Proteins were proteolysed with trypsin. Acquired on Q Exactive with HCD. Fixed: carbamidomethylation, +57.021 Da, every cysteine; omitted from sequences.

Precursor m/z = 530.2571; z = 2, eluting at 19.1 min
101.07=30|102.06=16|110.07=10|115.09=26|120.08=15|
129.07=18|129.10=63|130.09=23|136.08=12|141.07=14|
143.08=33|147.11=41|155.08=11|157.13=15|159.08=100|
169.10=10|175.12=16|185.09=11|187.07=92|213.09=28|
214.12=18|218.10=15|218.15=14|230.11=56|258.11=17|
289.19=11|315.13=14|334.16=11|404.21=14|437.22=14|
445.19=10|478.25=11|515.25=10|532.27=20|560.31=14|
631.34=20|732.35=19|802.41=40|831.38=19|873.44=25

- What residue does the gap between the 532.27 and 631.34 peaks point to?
  The distance between the peaks is 99.07, which fits the residue mass of valine (V), 99.07.

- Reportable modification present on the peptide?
  Nope.

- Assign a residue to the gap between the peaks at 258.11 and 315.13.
  The observed gap, 57.02, agrees with the residue mass of glycine (G), 57.02.

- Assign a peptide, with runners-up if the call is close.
  DAAGNVQDAAK
Confidence: 99%

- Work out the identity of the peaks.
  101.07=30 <imm Q>|102.06=16 <n/a>|110.07=10 <n/a>|115.09=26 <internal AA-CO>|120.08=15 <n/a>|
129.07=18 <internal AG>|129.10=63 <y(1)-H2O>|130.09=23 <y(1)-NH3>|136.08=12 <n/a>|141.07=14 <n/a>|
143.08=33 <internal AA>|147.11=41 <y(1)>|155.08=11 <n/a>|157.13=15 <n/a>|159.08=100 <a(2)>|
169.10=10 <n/a>|175.12=16 <n/a>|185.09=11 <n/a>|187.07=92 <b(2)>|213.09=28 <n/a>|
214.12=18 <internal NV>|218.10=15 <n/a>|218.15=14 <y(2)>|230.11=56 <a(3)>|258.11=17 <b(3)>|
289.19=11 <y(3)>|315.13=14 <b(4)>|334.16=11 <n/a>|404.21=14 <y(4)>|437.22=14 <y(9)(2+)>|
445.19=10 <n/a>|478.25=11 <n/a>|515.25=10 <y(5)-NH3>|532.27=20 <y(5)>|560.31=14 <n/a>|
631.34=20 <y(6)>|732.35=19 <n/a>|802.41=40 <y(8)>|831.38=19 <n/a>|873.44=25 <y(9)>

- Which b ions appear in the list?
  b2, b3 and b4.

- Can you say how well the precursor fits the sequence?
  The deviation from the calculated m/z of 530.2569 is +0.4 ppm.